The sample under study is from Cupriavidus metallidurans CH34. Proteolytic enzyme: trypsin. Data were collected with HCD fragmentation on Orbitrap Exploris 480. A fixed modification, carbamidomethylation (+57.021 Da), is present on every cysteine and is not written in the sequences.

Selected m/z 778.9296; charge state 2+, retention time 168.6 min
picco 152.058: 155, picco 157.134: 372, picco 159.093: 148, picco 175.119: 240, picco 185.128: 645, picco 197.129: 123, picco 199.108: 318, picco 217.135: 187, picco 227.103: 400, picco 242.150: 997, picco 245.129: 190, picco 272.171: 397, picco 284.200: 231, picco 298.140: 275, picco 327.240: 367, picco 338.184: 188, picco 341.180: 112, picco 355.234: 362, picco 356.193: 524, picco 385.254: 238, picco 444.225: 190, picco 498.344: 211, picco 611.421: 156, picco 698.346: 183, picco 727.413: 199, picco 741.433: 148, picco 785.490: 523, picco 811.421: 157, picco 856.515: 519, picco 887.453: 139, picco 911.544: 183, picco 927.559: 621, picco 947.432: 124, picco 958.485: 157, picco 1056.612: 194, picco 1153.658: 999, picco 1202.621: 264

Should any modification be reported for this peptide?
Negative.

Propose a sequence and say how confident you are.
IAGLLMFINDIHSL (prob. 99%)

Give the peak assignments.
157.134 a2, 185.128 b2, 242.150 b3, 327.240 a4, 338.184 y3-H2O, 355.234 b4, 356.193 y3, 698.346 y6, 1202.621 y10

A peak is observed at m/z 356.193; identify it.
Peak at m/z 356.193, assigned y3: the last 3 residues (HSL), charge 1+.

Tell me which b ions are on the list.
b2, b3 and b4.

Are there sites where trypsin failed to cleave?
No missed cleavages.

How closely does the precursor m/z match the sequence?
Against the calculated m/z of 778.9289, the error is +0.9 ppm.